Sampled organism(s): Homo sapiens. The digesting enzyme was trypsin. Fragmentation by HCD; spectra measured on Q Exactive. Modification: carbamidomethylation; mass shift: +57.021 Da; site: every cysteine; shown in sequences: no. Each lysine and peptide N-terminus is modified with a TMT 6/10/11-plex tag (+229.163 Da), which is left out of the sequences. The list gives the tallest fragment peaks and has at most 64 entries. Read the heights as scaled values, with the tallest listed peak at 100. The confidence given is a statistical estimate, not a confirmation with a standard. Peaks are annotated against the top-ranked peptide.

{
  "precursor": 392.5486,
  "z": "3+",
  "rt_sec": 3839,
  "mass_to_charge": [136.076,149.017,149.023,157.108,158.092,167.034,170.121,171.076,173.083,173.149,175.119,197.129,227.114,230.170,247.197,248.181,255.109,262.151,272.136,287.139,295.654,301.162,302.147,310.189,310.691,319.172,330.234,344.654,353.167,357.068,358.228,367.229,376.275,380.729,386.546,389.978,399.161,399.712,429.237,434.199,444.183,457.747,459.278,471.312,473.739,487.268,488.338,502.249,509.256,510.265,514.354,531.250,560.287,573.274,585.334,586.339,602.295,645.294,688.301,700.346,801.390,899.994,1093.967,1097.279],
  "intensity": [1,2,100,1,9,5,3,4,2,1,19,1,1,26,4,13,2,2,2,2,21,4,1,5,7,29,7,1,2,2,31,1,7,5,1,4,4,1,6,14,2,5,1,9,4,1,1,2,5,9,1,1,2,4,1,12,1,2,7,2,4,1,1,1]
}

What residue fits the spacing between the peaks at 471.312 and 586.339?
The match is aspartate (D): gap 115.027, residue mass 115.027.

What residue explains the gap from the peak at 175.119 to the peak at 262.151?
The separation is 87.032, consistent with serine (S) at residue mass 87.032.

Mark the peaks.
175.12 → y1
262.15 → y2
319.17 → y3
434.20 → y4
295.65 → y5²⁺
353.17 → y6²⁺
358.23 → b1
471.31 → b2
586.34 → b3
429.24 → b5²⁺
457.75 → b6²⁺
157.11 → y1-H2O
158.09 → y1-NH3
301.16 → y3-H2O
302.15 → y3-NH3
573.27 → y5-NH3
287.14 → y5-NH3²⁺
688.30 → y6-NH3
344.65 → y6-NH3²⁺
801.39 → y7-NH3
330.23 → a1
386.55 → precursor-H2O³⁺
272.14 → int(DR)
444.18 → int(DRDG)
230.17 → cleaved tag

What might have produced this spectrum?
* QLDRDGSR (prob. 0.99)